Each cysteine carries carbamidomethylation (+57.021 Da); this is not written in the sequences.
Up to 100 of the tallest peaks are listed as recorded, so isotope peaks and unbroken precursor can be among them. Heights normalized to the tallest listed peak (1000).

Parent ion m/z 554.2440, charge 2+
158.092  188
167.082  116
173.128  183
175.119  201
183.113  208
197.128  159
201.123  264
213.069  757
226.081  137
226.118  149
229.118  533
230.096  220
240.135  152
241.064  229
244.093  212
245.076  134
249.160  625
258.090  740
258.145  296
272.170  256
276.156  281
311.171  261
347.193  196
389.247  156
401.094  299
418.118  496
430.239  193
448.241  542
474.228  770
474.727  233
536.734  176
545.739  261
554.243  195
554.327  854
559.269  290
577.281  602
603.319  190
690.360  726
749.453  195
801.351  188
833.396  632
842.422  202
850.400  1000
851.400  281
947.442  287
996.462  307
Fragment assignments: 276.156 [y2 +EK]; 347.193 [y3 +A]; 448.241 [y4 +T]; 577.281 [y5 +E]; 690.360 [y6 +L]; 850.400 [y7 +C]; 947.442 [y8 +P]; 474.228 [y8(2+)]; 258.090 [b2 +CP]; 418.118 [b3 +C]; 258.145 [y2-H2O]; 559.269 [y5-H2O]; 230.096 [a2]; 545.739 [parent-NH3(2+)]; 554.243 [parent(2+)]; 474.727 [y8(2+)+i]; 851.400 [y7+i]
Candidate peptides:
* CPCLETAEK - 99%
PTMs: only the fixed ones; Matched intensity: 48%; Backbone bonds with an ion: 7 of 8; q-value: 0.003; Measured neutral mass: 1106.473 Da; Stretches of unproven order: E8-K9

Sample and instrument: Proteins were digested with trypsin. Acquisition instrument: Q Exactive.